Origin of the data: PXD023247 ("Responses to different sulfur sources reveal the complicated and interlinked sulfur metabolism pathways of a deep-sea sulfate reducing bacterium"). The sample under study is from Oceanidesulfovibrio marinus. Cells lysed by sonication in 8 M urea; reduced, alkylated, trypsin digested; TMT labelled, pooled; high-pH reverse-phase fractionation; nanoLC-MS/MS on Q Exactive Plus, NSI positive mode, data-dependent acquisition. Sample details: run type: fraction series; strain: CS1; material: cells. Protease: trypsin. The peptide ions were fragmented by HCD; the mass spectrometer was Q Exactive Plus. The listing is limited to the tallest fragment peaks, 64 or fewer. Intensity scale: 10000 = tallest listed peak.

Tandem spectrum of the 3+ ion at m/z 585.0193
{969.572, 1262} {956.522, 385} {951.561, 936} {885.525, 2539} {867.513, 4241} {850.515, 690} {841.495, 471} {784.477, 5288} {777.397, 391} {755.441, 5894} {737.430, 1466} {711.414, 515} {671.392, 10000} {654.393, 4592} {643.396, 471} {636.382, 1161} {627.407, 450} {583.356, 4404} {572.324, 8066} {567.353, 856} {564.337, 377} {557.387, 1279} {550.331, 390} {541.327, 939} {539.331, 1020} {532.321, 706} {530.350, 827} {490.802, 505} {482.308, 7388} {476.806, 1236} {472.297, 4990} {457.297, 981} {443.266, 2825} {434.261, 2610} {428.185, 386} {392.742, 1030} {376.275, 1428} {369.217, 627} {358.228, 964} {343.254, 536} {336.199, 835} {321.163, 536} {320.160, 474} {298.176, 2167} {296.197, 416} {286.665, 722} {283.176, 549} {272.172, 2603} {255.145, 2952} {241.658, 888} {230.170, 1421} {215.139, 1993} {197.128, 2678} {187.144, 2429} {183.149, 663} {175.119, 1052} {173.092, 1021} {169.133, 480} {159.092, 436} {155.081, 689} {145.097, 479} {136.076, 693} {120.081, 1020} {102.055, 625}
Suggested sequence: (tmt)-QVDVLTLTATPIPR
ID confidence: near certain
Modifications: a TMT 6/10/11-plex tag on the N-terminus | Formula: C76[13C]4H138N19[15N]O23 | Calculated monoisotopic mass: 1752.0348 Da | Error: +0.7 ppm | Bond coverage: 12 of 13 | Neutral mass: 1752.036 Da | Order not fixed by the main ion series: P11-I12
Assigned peaks: 145.10 [int(TA-CO)], 155.08 [int(TA-H2O)], 173.09 [int(TA)], 175.12 [y1], 187.14 [int(LT-CO)], 197.13 [int(LT-H2O)], 215.14 [int(LT)], 230.17 [tag ion], 241.66 [y4 2+], 255.15 [y2-NH3], 272.17 [y2], 283.18 [y5-H2O 2+], 358.23 [b1], 369.22 [y7-H2O 2+], 457.30 [b2], 482.31 [y4], 572.32 [b3], 583.36 [y5], 636.38 [y6-H2O], 643.40 [a4], 654.39 [y6], 671.39 [b4], 737.43 [y7-H2O], 755.44 [y7], 784.48 [b5], 850.52 [y8-H2O], 867.51 [b6-H2O], 885.53 [b6], 951.56 [y9-H2O], 969.57 [y9]